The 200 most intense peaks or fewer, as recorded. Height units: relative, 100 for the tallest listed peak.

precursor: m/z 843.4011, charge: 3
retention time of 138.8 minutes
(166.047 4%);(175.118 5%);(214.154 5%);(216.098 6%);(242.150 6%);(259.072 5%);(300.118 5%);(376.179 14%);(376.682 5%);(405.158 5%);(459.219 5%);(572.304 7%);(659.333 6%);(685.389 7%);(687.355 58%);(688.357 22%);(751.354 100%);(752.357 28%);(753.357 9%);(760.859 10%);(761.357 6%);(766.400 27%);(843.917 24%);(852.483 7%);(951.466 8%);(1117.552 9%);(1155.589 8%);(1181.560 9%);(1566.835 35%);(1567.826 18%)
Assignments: 175.118 y1 +R, 751.354 y6, 376.179 y6(2+), 951.466 y8 +SL, 1181.560 y10 +TE, 459.219 b4, 572.304 b5 +L, 685.389 b6 +I, 687.355 y6-CH4SO, 376.682 y6(2+) 13C, 688.357 y6-CH4SO 13C, 752.357 y6 13C, 753.357 y6 13C2
Likeliest peptide: SKQDLIEM(+15.99)EGTVTESLPNAM(+15.99)FR
Match probability: 30%
Next best: SKQDLIEM(+15.99)EGTVTESLP(+15.99)NAMFR, probability 10%
Localization is not certain.

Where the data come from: Sample details: organism: Trichodesmium; material: colonies of mixed morphology; setting: open ocean surface, subtropical Atlantic; extract: SDS protein extract, tryptic digest. The proteins underwent trypsin digestion. Measurements were performed with Q Exactive HF as the instrument.